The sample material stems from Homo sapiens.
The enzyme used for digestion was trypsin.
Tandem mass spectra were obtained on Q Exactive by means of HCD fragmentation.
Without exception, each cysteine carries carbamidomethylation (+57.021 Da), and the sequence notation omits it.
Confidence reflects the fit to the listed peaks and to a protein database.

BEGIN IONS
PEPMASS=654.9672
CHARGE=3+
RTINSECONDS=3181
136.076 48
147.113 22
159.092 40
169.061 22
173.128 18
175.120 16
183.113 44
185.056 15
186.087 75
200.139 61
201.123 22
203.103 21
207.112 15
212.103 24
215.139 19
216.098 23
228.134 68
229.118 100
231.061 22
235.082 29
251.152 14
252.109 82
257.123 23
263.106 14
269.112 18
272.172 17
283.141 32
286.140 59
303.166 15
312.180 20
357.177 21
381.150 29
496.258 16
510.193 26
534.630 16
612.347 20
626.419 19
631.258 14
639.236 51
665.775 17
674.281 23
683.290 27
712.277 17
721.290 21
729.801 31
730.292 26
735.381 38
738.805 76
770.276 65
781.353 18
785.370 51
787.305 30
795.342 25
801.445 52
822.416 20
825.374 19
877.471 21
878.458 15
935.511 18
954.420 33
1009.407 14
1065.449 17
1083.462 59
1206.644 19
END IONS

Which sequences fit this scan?
NHEEEMKEFSSQLAGQV [almost certain]

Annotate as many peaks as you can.
y2-H2O 228.13, y2-NH3 229.12, b2-NH3 235.08, b2 252.11, int AGQ 257.12, y3-NH3 286.14, y3 303.17, y4-NH3 357.18, b3 381.15, b4 510.19, b10++ 631.26, b5 639.24, b11-H2O++ 665.78, b12-H2O++ 729.80, b12-NH3++ 730.29, b12++ 738.81, b6 770.28, b13++ 795.34, b8-H2O 1009.41

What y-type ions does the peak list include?
y3.

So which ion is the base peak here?
Ion y2-NH3 is the peak at m/z 229.118: the last 2 residues (QV), charge 1+ after loss of ammonia.

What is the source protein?
Keratin, type I cytoskeletal 15 (KRT15, P19012), residues 243 to 259.